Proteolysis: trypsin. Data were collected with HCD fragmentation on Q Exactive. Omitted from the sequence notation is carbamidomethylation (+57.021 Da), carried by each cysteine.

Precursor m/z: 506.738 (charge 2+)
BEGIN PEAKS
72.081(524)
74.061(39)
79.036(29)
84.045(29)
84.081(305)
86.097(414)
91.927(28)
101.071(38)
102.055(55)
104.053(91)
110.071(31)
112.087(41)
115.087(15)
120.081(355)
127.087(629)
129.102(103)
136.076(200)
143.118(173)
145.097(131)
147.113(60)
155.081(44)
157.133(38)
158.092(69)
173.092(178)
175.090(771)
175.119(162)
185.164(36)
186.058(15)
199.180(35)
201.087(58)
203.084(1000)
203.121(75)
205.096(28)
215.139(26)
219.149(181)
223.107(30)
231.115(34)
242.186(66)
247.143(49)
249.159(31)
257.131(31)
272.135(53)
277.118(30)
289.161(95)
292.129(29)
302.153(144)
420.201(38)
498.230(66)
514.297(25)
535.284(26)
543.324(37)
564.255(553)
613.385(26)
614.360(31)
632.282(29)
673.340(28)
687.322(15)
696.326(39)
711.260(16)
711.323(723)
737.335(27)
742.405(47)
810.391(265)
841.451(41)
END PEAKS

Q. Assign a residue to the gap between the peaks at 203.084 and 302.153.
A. They sit 99.069 apart, and that matches valine (V) (residue mass 99.068).

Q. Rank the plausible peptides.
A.
1. AMVFGSMGGR (almost certain, 99%)

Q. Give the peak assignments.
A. 72.08 (immonium V), 104.05 (immonium M), 112.09 (immonium R-NH3), 120.08 (immonium F), 158.09 (y(1)-NH3), 175.09 (a(2)), 175.12 (y(1)), 203.08 (b(2)), 203.12 (int. MV-CO), 205.10 (int. FG), 219.15 (int. VF-CO), 231.12 (int. MV), 247.14 (int. VF), 272.14 (y(3)-NH3), 289.16 (y(3)), 292.13 (int. FGS), 302.15 (b(3)), 420.20 (y(4)), 498.23 (p-NH3 2+), 564.26 (y(6)), 711.32 (y(7)), 810.39 (y(8))

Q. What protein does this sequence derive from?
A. Coenzyme F420H(2) oxidase (fpaA, O27404, Methanothermobacter thermautotrophicus), residues 346 to 355.

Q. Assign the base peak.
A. m/z 203.084 is labelled b(2), which refers to the first 2 residues (AM), charge 1+.